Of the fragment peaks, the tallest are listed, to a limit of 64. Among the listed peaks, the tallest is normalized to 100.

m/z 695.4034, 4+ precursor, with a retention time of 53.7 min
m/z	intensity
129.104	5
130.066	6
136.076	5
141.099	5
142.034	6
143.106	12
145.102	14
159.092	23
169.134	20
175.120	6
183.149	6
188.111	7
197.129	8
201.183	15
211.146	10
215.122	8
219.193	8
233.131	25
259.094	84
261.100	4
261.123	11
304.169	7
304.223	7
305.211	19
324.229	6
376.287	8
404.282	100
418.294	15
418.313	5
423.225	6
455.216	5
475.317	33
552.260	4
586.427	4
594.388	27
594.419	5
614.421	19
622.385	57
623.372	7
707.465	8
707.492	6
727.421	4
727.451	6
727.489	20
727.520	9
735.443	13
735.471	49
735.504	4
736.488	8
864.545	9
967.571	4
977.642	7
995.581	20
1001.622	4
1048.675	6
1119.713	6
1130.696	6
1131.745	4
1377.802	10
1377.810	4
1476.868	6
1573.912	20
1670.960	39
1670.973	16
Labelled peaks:
- b3, 622.385
- b4, 735.471
- b2, 475.317
- a3, 594.388
- y12, 1573.912
- b6, 995.581
- cleaved tag, 305.211
- y13, 1670.973
- b1, 418.294
- y10, 1377.802
- y5, 864.545
- y6, 977.642
- PPVE internal, 423.225
- y7, 1048.675
- y8, 1119.713
- y1, 175.120
- y11, 1476.868
- PVEE internal, 455.216
- Imm-Y, 136.076
Shortlist:
  [+304.2054]-LGFLPYLPPVEEAAISGLK[+304.2054]R | high
Molecular formula: C117[13C]14H212N30[15N]2O33
Theoretical neutral mass: 2777.6305 Da
Precursor error: -16.5 ppm
Intensity explained: 35%
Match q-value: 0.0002
Precursor neutral mass: 2777.584 Da
Residues whose order the peaks leave open: P5-Y6, S16-K19

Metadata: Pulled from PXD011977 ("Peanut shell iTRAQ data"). Organism of origin: Arachis hypogaea. Conditions of this sample: run type: fraction series; material: shell; extract: high-pH reversed-phase peptide fraction; itraq channels: mixed treatment conditions. Proteins were cut into peptides with trypsin. Measurements were performed with TripleTOF 5600 as the instrument.